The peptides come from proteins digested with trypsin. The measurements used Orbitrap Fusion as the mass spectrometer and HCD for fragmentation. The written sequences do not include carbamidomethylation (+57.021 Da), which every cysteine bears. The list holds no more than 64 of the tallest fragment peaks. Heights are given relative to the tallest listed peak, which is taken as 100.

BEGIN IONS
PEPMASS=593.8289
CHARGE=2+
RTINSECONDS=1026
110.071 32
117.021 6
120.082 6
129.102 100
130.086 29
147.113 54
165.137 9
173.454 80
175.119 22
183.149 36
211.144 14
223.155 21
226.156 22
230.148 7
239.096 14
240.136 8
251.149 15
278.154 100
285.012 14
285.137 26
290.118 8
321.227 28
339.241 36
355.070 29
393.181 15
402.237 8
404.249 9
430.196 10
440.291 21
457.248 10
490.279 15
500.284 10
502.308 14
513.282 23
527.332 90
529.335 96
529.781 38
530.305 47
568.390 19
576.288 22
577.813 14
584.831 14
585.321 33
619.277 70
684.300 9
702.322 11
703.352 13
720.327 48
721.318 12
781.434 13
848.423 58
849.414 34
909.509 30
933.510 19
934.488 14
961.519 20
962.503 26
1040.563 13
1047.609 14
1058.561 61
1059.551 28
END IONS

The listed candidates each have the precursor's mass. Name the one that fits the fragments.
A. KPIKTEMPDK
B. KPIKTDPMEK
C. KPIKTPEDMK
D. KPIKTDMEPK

Answer: C, KPIKTPEDMK. For the b and y ions, the match counts are 11 for A, 11 for B, 14 for C and 11 for D.

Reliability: 0.99
Explained peaks: 147.113: y1; 278.154: y2; 393.181: y3; 619.277: y5; 720.327: y6; 848.423: y7; 961.519: y8; 1058.561: y9; 529.781: y9 2+; 226.156: b2; 339.241: b3; 568.390: b5; 909.509: b8; 1040.563: b9; 129.102: y1-H2O; 130.086: y1-NH3; 702.322: y6-H2O; 321.227: b3-H2O; 584.831: p-H2O 2+; 585.321: p-NH3 2+; 183.149: internal PI-CO; 211.144: internal PI; 440.291: internal PIKT